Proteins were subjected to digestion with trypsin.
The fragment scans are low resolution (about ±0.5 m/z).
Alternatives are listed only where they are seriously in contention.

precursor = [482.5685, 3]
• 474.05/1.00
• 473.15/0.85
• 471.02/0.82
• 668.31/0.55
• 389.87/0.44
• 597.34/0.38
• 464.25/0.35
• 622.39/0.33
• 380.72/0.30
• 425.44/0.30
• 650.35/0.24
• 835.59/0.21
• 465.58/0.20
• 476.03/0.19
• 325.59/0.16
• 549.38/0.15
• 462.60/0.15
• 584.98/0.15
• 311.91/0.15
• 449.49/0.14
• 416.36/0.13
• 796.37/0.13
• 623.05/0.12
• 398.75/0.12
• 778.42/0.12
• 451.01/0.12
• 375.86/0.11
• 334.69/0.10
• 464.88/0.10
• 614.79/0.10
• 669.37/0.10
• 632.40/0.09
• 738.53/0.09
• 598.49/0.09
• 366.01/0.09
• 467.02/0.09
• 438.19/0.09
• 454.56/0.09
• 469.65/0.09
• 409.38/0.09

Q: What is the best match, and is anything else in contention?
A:
1) AKDAYTQADTYAK, 99%

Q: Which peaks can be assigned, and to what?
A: 325.59 b6++ or y6-H2O++; 334.69 y6++; 380.72 b7-H2O++; 389.87 b7++; 398.75 y7++; 416.36 b8-H2O++; 425.44 b8++; 449.49 y8++; 464.25 y4-H2O; 549.38 b5; 597.34 y5; 598.49 y5 isotope; 614.79 b11++ or y11-H2O++; 650.35 b6 or b12++; 668.31 y6; 669.37 y6 isotope; 778.42 b7; 796.37 y7

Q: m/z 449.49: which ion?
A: m/z 449.49 is identified as y8++, representing the last 8 residues (TQADTYAK), charge 2+.